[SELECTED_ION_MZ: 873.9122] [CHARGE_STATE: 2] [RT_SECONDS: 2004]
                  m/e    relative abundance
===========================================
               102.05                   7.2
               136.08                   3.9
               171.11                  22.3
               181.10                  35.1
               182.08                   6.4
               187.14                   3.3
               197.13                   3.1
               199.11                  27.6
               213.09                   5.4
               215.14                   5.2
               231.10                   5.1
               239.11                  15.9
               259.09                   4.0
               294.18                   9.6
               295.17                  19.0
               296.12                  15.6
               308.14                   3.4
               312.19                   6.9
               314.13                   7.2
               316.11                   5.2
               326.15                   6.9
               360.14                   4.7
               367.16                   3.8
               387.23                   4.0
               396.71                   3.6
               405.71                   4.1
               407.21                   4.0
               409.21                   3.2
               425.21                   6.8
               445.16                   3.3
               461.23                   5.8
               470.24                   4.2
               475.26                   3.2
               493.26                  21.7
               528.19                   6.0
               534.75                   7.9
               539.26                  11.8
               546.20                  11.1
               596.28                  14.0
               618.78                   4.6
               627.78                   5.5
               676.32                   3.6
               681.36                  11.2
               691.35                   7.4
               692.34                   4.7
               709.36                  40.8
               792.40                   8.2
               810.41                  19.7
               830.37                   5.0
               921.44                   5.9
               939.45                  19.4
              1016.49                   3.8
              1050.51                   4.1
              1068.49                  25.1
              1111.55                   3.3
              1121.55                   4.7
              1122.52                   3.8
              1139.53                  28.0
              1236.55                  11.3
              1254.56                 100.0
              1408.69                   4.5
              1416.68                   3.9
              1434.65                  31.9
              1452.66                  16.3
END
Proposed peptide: THSVNGITEEADPTIY
Reliability: almost certain
PTMs: none
Molecular formula: C75H115N19O29
Monoisotopic mass: 1745.8108 Da
Precursor error: -0.6 ppm
Bond coverage: 13 of 15
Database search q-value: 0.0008
Protein match: Cold shock domain-containing protein E1 (CSDE1, O75534)
Position in protein: 582-597
Species: Homo sapiens
Neutral mass: 1745.810 Da
Cleavage: one end was not made by the enzyme
Order taken from the database: T1-H2, P13-T14
Matched peaks: 1254.56: b12, 709.36: b7, 181.10: int PT-H2O, 1434.65: b14-H2O, 1139.53: b11, 199.11: int PT, 1068.49: b10, 171.11: int GI, 493.26: y4, 810.41: b8, 939.45: b9, 295.17: y2, 1452.66: b14, 239.11: b2, 296.12: int DPT-H2O, 596.28: b6, 539.26: b5, 1236.55: b12-H2O, 681.36: a7, 294.18: int PTI-H2O, 792.40: b8-H2O, 534.75: b10++, 691.35: b7-H2O, 102.05: immonium E, 314.13: int DPT, 312.19: int PTI, 326.15: b3, 425.21: b4, 182.08: y1, 921.44: b9-H2O, 461.23: b9-H2O++, 213.09: int DP, 215.14: int IT, 316.11: int EAD, 231.10: int TE, 360.14: int TEE, 618.78: b12-H2O++, 405.71: b8++, 407.21: b4-H2O, 259.09: int EE, 136.08: immonium Y, 396.71: b8-H2O++, 308.14: b3-H2O, 187.14: int IT-CO, 475.26: y4-H2O, 197.13: int IT-H2O

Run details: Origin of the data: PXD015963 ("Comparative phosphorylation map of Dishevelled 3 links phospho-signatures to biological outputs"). The sample material stems from Homo sapiens. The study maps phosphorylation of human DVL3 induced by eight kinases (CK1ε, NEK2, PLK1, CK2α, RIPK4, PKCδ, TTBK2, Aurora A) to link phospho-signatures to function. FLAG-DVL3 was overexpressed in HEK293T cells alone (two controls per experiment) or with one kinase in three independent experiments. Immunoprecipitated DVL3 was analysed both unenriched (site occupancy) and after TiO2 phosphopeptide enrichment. Protease used: trypsin. Tandem mass spectra were obtained on LTQ Orbitrap Elite by means of HCD fragmentation.